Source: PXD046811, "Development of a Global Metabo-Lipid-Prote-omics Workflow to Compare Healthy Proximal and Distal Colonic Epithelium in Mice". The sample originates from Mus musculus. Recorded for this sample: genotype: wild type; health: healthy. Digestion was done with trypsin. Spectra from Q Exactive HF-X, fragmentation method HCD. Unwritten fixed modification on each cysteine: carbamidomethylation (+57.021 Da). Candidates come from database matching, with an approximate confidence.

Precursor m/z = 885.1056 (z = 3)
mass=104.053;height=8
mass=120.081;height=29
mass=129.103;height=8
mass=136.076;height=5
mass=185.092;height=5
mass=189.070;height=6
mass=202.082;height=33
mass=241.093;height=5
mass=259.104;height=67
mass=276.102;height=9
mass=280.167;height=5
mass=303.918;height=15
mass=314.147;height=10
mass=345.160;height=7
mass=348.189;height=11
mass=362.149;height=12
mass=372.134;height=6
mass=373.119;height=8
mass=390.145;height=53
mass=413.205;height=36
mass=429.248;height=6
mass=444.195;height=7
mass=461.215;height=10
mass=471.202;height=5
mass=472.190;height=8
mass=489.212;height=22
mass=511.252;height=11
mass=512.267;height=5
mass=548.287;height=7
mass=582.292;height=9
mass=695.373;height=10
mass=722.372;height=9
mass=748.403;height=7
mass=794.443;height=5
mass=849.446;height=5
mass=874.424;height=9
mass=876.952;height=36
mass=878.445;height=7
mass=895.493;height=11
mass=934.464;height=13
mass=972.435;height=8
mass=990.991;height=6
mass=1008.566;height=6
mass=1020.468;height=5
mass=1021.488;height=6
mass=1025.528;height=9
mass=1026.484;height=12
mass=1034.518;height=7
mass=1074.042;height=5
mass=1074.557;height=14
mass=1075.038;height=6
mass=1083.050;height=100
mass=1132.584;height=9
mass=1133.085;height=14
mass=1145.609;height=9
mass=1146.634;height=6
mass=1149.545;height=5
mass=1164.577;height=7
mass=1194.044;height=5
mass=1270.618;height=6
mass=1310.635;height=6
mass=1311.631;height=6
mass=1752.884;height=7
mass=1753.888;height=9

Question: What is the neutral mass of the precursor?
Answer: From (m/z − 1.00728) × 3 we get 2652.295 Da.

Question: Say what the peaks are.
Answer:
1083.050	y(19)^2
259.104	b(3)
390.145	b(4)
876.952	y(15)^2
413.205	int PSLD
202.082	b(2)
120.081	imm. F
489.212	b(5)
1133.085	y(20)^2 M+1
934.464	y(16)^2
362.149	a(4)
895.493	y(8)
511.252	y(4)
348.189	y(3)
695.373	y(6)
461.215	a(5)
1753.888	y(15) M+1
582.292	y(5)
1025.528	y(18)-H2O^2
1132.584	y(20)^2
276.102	int SGM
373.119	b(4)-NH3
104.053	imm. M
472.190	b(5)-NH3
129.103	y(1)-H2O
1034.518	y(18)^2
1752.884	y(15)
189.070	int GM
372.134	b(4)-H2O
1008.566	y(9)
794.443	y(7)
241.093	b(3)-H2O
136.076	imm. Y
471.202	b(5)-H2O
185.092	int PS
1074.042	y(19)-H2O^2

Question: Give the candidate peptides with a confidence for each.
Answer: NSGMVPSLDPFSEFHLTVLAYNSK (almost certain, 99%)

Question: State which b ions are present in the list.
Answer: b2, b3, b4 and b5.

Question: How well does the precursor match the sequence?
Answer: We calculate m/z 885.1037, so the error is +2.1 ppm.

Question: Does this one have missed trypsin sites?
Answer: None present.